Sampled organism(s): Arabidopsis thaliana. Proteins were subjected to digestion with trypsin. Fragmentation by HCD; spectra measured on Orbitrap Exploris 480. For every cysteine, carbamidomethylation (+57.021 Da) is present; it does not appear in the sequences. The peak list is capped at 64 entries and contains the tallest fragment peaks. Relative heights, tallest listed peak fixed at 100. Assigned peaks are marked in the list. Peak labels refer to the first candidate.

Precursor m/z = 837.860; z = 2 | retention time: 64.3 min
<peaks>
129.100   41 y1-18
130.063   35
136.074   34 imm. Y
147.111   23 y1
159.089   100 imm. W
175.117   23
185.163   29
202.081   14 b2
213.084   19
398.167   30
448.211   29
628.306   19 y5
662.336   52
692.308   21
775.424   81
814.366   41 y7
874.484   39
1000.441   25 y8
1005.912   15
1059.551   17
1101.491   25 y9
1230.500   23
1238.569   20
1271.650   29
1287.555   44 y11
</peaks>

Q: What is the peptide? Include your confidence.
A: NSWGETWGENGFYK
Posterior probability: 0.99

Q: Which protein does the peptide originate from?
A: Cysteine protease RD19A (RD19A, P43296), residues 329 to 342 (not unique: other genes encoding it, 2).

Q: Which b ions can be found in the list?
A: b2.

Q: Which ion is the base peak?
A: The peak at m/z 159.089 belongs to imm. W, i.e. the immonium ion of tryptophan.

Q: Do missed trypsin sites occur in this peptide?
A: There are none.